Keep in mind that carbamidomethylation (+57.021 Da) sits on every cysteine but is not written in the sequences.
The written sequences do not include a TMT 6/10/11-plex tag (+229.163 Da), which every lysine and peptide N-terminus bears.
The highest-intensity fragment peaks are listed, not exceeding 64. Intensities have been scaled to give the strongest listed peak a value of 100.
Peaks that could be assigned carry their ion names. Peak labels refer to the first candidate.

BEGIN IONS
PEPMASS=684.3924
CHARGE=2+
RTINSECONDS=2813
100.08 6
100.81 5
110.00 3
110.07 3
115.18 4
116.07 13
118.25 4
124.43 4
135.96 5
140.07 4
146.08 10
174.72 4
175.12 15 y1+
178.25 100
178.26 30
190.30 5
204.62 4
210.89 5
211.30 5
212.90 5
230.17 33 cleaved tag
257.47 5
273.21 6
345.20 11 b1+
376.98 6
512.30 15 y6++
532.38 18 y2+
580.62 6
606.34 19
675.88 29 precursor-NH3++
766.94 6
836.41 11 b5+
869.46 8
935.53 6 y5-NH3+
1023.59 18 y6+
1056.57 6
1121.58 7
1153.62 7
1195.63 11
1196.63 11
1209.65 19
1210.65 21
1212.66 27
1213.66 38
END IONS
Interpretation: DAYQEKR
Certainty: 0.70
Alternative assignments: other (0.30)
Measured neutral mass: 1366.770 Da

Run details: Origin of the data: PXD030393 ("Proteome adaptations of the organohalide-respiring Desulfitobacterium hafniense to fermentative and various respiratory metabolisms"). This sample is of Desulfitobacterium hafniense DCB-2 origin. Experimental condition: strain: DCB-2; material: cells; extract: OFF-Gel peptide fraction; fraction: 07. Proteolysis: trypsin. Recorded with HCD fragmentation (instrument: Orbitrap Fusion Lumos).